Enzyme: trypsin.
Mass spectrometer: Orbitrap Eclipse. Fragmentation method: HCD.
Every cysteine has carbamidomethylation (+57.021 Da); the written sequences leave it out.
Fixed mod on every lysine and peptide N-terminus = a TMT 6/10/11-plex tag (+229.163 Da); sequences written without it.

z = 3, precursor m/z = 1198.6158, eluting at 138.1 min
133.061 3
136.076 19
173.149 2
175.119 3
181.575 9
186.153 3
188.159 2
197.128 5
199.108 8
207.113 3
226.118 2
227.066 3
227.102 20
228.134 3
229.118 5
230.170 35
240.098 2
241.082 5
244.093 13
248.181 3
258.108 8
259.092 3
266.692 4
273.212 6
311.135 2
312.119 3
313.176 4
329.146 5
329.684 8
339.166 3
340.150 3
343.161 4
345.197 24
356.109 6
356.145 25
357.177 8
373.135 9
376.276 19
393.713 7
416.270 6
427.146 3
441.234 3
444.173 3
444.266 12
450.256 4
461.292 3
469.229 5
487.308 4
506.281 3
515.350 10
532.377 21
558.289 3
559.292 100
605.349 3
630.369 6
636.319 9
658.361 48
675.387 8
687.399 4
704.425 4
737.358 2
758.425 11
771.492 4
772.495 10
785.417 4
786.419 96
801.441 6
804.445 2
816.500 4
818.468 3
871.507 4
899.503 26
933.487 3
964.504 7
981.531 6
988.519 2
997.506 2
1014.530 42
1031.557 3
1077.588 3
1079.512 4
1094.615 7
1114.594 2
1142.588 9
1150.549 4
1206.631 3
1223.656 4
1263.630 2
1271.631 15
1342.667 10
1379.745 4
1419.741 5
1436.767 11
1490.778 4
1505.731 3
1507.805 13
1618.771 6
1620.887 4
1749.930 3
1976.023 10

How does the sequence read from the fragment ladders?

A precursor at m/z 1198.6158 with charge 3+ means a neutral mass of 3592.826 Da.

y series, reading in from the C-terminus, initial value water plus a proton (19.018):
y1 376.276: +357.258 = K(+229.16)
y2 532.377: +156.101 = R
y4 704.425: +172.048 = perhaps D + G (order unknown)
y5 818.468: +114.043 = N
y6 981.531: +163.063 = Y
y7 1094.615: +113.084 = L/I
y8 1223.656: +129.041 = E
y? 1379.745: +156.089 = perhaps R, or G + V (order unknown)
y? 1436.767: +57.022 = G
y? 1507.805: +71.038 = A
y? 1620.887: +113.082 = L/I
y? 1749.930: +129.043 = E
y? 1976.023: +226.093 = perhaps E + P (order unknown)
Remaining mass between the last y ion and MH+: 1617.81 = a gap, left open

b series | from N-terminus | start H+ (1.007):
b1 345.197: +344.190 = D with the terminal +229.16
b2 444.266: +99.069 = V
b3 559.292: +115.026 = D
b4 658.361: +99.069 = V
b5 786.419: +128.058 = Q
b6 899.503: +113.084 = L/I
b7 1014.530: +115.027 = D
b8 1142.588: +128.058 = Q
b9 1271.631: +129.043 = E
b10 1342.667: +71.036 = A
b11 1505.731: +163.064 = Y

Given the precursor mass, the b ion at 1505.731 and the y ion at 1976.023 break bonds that are 113.09 apart: L/I

What the steps support is DVDVQLDQEAYL<226.093>ELAG<156.089>ELYN<172.048>RK; they leave the rest open. Leu and Ile weigh the same, so both are written L.

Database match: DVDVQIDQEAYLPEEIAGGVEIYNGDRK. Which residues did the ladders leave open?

226.093 Da is PE, whose residues add up to 226.095.
156.089 Da is GV, whose residues add up to 156.090.
172.048 Da is GD, whose residues add up to 172.048.
Its calculated mass is 3592.830 Da, and the precursor gives 3592.826.

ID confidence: 99%
Peaks accounted for: 376.276 y_1, 532.377 y_2, 266.692 y_2^2, 704.425 y_4, 818.468 y_5, 981.531 y_6, 1094.615 y_7, 1223.656 y_8, 1379.745 y_10, 1436.767 y_11, 1507.805 y_12, 1620.887 y_13, 1749.930 y_14, 1976.023 y_16, 988.519 y_16^2, 345.197 b_1, 444.266 b_2, 559.292 b_3, 658.361 b_4, 786.419 b_5, 899.503 b_6, 1014.530 b_7, 1142.588 b_8, 1271.631 b_9, 1342.667 b_10, 1505.731 b_11, 515.350 y_2-17, 687.399 y_4-17, 801.441 y_5-17, 964.504 y_6-17, 1077.588 y_7-17, 1206.631 y_8-17, 1419.741 y_11-17, 1490.778 y_12-17, 997.506 b_7-17, 416.270 a_2, 630.369 a_4, 758.425 a_5, 871.507 a_6, 1114.594 a_8, 199.108 int PE-28, 227.102 int PE, 228.134 int VQ, 229.118 int ID, 240.098 int QE-18, 241.082 int EE-18, 244.093 int DQ, 258.108 int QE, 259.092 int EE, 311.135 int QEA-18, 329.146 int QEA, 343.161 int DVQ, 356.145 int PEE, 357.177 int QID, 373.135 int DQE, 444.173 int DQEA, 469.229 int LPEE, 136.076 Y immonium, 230.170 cleaved tag